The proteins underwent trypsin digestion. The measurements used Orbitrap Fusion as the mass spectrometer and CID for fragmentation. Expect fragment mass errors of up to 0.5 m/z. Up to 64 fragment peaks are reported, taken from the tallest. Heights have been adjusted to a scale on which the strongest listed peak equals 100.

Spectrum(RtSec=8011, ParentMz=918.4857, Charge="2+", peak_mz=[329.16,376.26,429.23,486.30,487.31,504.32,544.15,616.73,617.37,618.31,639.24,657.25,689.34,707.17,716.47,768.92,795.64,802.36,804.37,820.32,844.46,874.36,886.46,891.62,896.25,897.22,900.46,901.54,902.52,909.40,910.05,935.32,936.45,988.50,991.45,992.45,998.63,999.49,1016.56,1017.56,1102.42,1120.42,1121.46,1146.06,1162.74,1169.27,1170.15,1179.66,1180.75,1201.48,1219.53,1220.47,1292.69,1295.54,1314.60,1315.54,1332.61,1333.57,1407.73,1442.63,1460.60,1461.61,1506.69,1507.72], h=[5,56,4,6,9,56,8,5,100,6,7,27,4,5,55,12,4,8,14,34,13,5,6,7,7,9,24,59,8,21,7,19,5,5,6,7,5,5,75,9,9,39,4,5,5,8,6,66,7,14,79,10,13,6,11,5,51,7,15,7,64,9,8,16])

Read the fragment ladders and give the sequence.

With a charge of 2+, the precursor at m/z 918.4857 amounts to 1834.957 Da as a neutral molecule.

y ions, from the C-terminus, starting at water plus a proton (19.018):
y1 376.26: +357.24 = K(+229.16)
y2 504.32: +128.06 = Q
y3 617.37: +113.05 = L/I
y4 716.47: +99.10 = V
y5 844.46: +127.99 = Q
y6 901.54: +57.08 = G
y7 1016.56: +115.02 = D
y8 1179.66: +163.10 = Y
y9 1292.69: +113.03 = L/I
y10 1407.73: +115.04 = D
Step from the final y ion to the whole peptide (MH+): 428.23 = a gap consistent with A + K(+229.16)

b series, reading in from the N-terminus, initial value a proton (1.007):
b ion 429.23: +428.22 = a gap consistent with A + K(+229.16)
b ion 544.15: +114.92 = D
b ion 657.25: +113.10 = L/I
b ion 820.32: +163.07 = Y
b ion 935.32: +115.00 = D
b ion 992.45: +57.13 = G
b ion 1120.42: +127.97 = Q
b ion 1219.53: +99.11 = V
b ion 1332.61: +113.08 = L/I
b ion 1460.60: +127.99 = Q
The last b ion falls 357.35 short of MH+ minus water, which corresponds to K(+229.16)

These steps get as far as {428.22}DLYDGQVLQK[TMT6plex], leaving the gaps open. L = Leu or Ile.

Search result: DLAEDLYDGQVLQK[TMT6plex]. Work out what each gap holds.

The gap of 428.22 is DLAE, calculated 428.191.
Total: 1834.952 Da calculated, 1834.957 Da from the precursor.

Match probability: 99%
Fragment annotation:
- y1, 376.26
- y2, 504.32
- y3, 617.37
- y4, 716.47
- y5, 844.46
- y6, 901.54
- y7, 1016.56
- y8, 1179.66
- y9, 1292.69
- y10, 1407.73
- y11 2+, 768.92
- y12 2+, 804.37
- b4, 429.23
- b5, 544.15
- b6, 657.25
- b7, 820.32
- b8, 935.32
- b9, 992.45
- b10, 1120.42
- b11, 1219.53
- b12, 1332.61
- b13, 1460.60
- y2-H2O, 486.30
- y2-NH3, 487.31
- y7-H2O, 998.63
- y8-NH3, 1162.74
- b6-H2O, 639.24
- b7-H2O, 802.36
- b10-H2O, 1102.42
- b11-H2O, 1201.48
- b12-H2O, 1314.60
- b13-H2O, 1442.63
- precursor-H2O 2+, 909.40
- y3 isotope, 618.31
- y6 isotope, 902.52
- b8 isotope, 936.45
- y7 isotope, 1017.56
- b10 isotope, 1121.46
- y8 isotope, 1180.75
- b11 isotope, 1220.47
- b12 isotope, 1333.57
- b13 isotope, 1461.61